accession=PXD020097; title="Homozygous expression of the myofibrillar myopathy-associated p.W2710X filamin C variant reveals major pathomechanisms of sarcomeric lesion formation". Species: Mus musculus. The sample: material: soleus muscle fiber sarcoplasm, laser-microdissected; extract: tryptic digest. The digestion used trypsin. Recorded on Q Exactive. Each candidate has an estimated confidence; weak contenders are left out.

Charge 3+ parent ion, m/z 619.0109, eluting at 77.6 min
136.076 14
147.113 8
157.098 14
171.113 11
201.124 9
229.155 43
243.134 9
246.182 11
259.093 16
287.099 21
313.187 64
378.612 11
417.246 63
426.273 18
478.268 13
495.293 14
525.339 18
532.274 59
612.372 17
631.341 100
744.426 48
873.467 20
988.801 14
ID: GVK(fo)LVSIGAEEIVDGNVK - leaning or (fo)-GVKLVSIGAEEIVDGNVK - doubtful
Peak identities for the leading candidate:
* 147.11 = y_1
* 246.18 = y_2
* 417.25 = y_4
* 532.27 = y_5
* 631.34 = y_6
* 744.43 = y_7
* 873.47 = y_8
* 157.10 = b_2
* 313.19 = b_3
* 426.27 = b_4
* 525.34 = b_5
* 612.37 = b_6
* 229.16 = y_2-NH3
* 171.11 = internal IG
* 201.12 = internal SI
* 243.13 = internal EI
* 259.09 = internal EE
* 287.10 = internal DGN